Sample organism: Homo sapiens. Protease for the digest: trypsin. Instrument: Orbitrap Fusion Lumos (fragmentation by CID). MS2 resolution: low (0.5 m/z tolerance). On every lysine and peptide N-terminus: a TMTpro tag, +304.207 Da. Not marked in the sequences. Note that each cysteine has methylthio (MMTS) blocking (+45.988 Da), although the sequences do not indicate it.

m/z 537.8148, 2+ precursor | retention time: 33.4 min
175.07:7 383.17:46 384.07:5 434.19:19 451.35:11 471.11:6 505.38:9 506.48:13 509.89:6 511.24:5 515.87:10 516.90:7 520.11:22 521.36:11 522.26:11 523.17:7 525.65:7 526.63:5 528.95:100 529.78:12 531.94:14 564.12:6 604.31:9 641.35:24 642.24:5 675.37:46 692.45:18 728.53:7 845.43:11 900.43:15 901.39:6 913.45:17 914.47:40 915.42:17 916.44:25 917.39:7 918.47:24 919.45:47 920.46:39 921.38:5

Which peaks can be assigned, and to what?
175.07  y1
383.17  y3-NH3
384.07  y3-NH3 isotope
434.19  b1
471.11  y4
528.95  p-H2O++
604.31  b3
641.35  y6
642.24  y6 isotope
675.37  b4
900.43  b6
901.39  b6 isotope

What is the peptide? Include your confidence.
EGLAPQR
ID confidence: 0.85

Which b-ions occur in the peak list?
b1, b3, b4 and b6.

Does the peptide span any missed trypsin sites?
No.